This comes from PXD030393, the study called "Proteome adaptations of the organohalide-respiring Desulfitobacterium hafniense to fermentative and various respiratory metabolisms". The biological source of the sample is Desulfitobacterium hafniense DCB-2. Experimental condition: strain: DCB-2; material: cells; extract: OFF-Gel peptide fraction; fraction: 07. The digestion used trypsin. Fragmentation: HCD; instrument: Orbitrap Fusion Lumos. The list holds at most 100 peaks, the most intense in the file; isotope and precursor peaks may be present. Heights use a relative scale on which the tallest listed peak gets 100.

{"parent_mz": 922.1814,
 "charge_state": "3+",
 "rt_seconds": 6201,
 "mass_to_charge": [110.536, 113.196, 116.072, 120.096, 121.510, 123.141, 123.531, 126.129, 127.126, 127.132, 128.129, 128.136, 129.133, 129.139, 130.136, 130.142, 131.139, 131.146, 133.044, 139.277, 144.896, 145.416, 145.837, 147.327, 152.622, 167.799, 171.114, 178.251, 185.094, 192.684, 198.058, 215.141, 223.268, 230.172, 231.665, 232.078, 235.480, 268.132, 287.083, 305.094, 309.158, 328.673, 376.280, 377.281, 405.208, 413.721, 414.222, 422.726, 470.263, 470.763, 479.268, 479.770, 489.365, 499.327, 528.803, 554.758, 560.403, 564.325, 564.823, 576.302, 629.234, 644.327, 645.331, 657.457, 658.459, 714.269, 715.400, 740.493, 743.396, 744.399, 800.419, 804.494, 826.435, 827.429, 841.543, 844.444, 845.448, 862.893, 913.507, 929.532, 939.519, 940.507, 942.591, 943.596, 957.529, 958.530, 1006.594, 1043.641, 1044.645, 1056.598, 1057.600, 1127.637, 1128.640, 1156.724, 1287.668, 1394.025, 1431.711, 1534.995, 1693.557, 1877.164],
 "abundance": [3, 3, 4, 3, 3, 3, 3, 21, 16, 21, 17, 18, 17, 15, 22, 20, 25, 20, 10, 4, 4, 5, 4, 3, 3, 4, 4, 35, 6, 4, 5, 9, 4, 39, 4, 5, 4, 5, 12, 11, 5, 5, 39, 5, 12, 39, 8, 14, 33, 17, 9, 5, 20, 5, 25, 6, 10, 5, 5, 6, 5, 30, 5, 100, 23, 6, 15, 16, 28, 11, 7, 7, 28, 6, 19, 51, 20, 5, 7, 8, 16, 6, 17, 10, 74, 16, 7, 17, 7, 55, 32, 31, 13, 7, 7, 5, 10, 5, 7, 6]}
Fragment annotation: y1 +K(tmt) 376.280; y2 +L 489.365; y3 +A 560.403; y4 +P 657.457; y5 +M(ox) 804.494; y7 +TT 1006.594; b4 644.327; b5 +V 743.396; b6 +T 844.444; b7 +L 957.529; b8 +V 1056.598; b9 +A 1127.637; b10 +C(cam) 1287.668; y5-CH4SO 740.493; y6-CH4SO 841.543; y7-CH4SO 942.591; y8-CH4SO 1043.641; y9-CH4SO 1156.724; b6-H2O 826.435; b7-H2O 939.519; b7-NH3 940.507; a5 715.400; a7 929.532; int. VA 171.114; int. TL 215.141; int. AC(cam) 232.078; int. C(cam)SG-H2O 287.083; int. C(cam)SG 305.094; imm(C(cam)) 133.044; whole tag 230.172; reporter 126.129; reporter 127.126; reporter 127.132; reporter 128.129; reporter 128.136; reporter 129.133; reporter 129.139; reporter 130.136; reporter 130.142; reporter 131.139; reporter 131.146; y1 iso1 377.281; b4 iso1 645.331; y4 iso1 658.459; b5 iso1 744.399; b6 iso1 845.448; y7-CH4SO iso1 943.596; b7 iso1 958.530; y8-CH4SO iso1 1044.645; b8 iso1 1057.600; b9 iso1 1128.640
Top hit: (tmt)-ENGNVTLVAC(cam)SGLLTTTM(ox)PALK(tmt)
ID confidence: 99%
Precursor mass error: +11.1 ppm
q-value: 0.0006
From protein: Cobalamin B12-binding domain protein (Dhaf_1107, B8FZU3)
Organism: Desulfitobacterium hafniense
Stretches of unproven order: E1-N4, S11-T15